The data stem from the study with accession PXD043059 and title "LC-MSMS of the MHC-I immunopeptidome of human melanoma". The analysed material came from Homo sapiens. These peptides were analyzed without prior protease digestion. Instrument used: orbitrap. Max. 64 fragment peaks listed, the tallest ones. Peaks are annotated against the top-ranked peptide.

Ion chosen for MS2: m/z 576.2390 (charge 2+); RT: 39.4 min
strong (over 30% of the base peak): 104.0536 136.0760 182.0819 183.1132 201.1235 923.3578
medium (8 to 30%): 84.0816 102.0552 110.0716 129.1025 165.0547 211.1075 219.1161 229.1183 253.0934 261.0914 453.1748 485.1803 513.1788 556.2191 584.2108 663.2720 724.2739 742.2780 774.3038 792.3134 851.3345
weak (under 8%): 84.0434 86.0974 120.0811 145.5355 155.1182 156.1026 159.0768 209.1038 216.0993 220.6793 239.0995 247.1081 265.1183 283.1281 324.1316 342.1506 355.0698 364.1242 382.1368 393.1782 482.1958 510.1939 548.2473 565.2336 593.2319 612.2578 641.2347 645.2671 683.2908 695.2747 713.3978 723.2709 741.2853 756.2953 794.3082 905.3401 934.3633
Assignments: imm E-H2O (84.0434); a1 (102.0552); imm M (104.0536); imm H (110.0716); imm Y (136.0760); GT internal (159.0768); y1 (182.0819); a2 (201.1235); HA internal (209.1038); b2-H2O (211.1075); b2 (229.1183); DH internal (253.0934); ME internal (261.0914); y2-H2O (265.1183); y2 (283.1281); DHA internal (324.1316); b3-H2O (342.1506); EDH-H2O internal (364.1242); EDH internal (382.1368); y4-H2O (393.1782); y8-H2O++ (453.1748); MEDH internal (513.1788); y5 (548.2473); y6-H2O (645.2671); y6 (663.2720); b6-H2O (723.2709); b6 (741.2853); y7-H2O (774.3038); y7 (792.3134); b7-H2O (794.3082); b8-H2O (851.3345); y8-H2O (905.3401); y8 (923.3578)
Candidates, best first:
- EVMEDHAGTY, probability 99%
Theoretical neutral mass: 1150.4601 Da
Mass error: +2.9 ppm
Matched intensity: 68%
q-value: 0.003
Organism: Homo sapiens
Precursor neutral mass: 1150.463 Da
Order taken from the database: E1-V2, A7-G8